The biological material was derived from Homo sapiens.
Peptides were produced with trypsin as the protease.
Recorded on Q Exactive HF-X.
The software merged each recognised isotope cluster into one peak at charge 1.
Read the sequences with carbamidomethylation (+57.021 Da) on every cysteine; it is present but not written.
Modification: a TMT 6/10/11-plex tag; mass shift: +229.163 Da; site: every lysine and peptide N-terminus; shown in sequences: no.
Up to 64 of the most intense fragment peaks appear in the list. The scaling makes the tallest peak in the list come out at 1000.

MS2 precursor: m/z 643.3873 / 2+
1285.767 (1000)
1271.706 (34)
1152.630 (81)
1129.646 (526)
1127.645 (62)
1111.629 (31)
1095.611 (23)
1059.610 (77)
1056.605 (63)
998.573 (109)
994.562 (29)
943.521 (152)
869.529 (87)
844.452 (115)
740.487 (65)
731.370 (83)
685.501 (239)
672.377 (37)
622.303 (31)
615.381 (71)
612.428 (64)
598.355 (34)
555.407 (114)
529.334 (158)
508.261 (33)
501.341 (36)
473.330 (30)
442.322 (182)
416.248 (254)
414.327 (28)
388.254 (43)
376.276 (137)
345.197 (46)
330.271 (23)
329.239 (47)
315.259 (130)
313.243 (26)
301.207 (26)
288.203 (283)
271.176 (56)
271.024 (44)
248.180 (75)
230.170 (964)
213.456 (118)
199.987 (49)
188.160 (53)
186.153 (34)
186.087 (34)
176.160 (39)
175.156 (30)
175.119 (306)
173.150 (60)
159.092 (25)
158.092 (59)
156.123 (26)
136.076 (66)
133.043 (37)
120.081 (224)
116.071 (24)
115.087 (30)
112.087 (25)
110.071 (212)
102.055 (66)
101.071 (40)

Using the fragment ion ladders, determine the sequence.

The 2+ precursor ion, m/z 643.3873, has neutral mass 1284.760 Da.

Here is the y series, read from the C-terminus and starting from water plus a proton (19.018):
y1 175.119: +156.101 = R
y2 288.203: +113.084 = L/I
y? 731.370: +443.167 = a gap of unknown composition
y? 844.452: +113.082 = L/I
y? 943.521: +99.069 = V
Delta (MH+ - last y): 342.25 = L/I with the terminal +229.16

b series (read from the N-terminus; start 1.007, a proton):
b2 442.322: +441.315 = a gap, perhaps L/I + V, after taking off the terminal +229.16
b3 555.407: +113.085 = L/I
b4 612.428: +57.021 = G
b5 740.487: +128.059 = Q
b6 869.529: +129.042 = E
b7 998.573: +129.044 = E
Subtract the last b ion from the whole peptide (MH+, less water): 269.18 = a gap, perhaps L/I + R

The match is the peptide LVLGQEELR. Its calculated mass is 1284.760 Da. The masses do not tell L from I, so that choice is not read from the ladders.

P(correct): 0.99
Peaks accounted for:
mz,ion
1285.767,precursor
230.170,whole tag
175.119,y1
288.203,y2
442.322,b2
943.521,y8
315.259,a1
844.452,y7
555.407,b3
998.573,b7
869.529,b6
731.370,y6
102.055,imm E
740.487,b5
612.428,b4
158.092,y1-NH3
271.176,y2-NH3
101.071,imm Q
414.327,a2
112.087,imm R-NH3